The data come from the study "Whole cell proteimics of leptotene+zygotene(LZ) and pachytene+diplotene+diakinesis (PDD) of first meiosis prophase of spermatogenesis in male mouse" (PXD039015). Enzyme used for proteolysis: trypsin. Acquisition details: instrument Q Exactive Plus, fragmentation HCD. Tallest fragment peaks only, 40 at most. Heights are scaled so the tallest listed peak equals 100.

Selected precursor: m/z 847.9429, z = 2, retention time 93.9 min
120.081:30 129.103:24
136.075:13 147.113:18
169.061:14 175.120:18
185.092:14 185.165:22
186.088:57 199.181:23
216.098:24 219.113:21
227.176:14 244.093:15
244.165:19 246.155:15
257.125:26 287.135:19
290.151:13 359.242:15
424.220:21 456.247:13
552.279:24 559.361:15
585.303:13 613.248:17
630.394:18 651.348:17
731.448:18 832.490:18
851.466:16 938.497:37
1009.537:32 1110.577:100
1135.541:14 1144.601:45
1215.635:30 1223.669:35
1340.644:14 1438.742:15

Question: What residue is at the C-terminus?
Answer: The residue is lysine (K).

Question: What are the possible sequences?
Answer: GQASQITASSLVQNYK (99%)

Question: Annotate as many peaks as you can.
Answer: {"y1-H2O": 129.103, "Y immonium": 136.075, "y1": 147.113, "b2-NH3": 169.061, "b2": 186.088, "internal-SQ": 216.098, "b3": 257.125, "internal-QAS": 287.135, "y3": 424.220, "y4": 552.279, "b6": 585.303, "y5": 651.348, "y7": 851.466, "y8": 938.497, "y9": 1009.537, "y10": 1110.577, "y11": 1223.669}

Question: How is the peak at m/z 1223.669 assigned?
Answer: m/z 1223.669 is due to y11, that is, the last 11 residues (ITASSLVQNYK), charge 1+.

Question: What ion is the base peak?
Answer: m/z 1110.577 = y10; the last 10 residues (TASSLVQNYK), charge 1+.

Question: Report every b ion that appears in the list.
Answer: b2, b3 and b6.

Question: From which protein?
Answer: DNA replication complex GINS protein PSF3 (Gins3, Q9CY94), residues 192 to 207.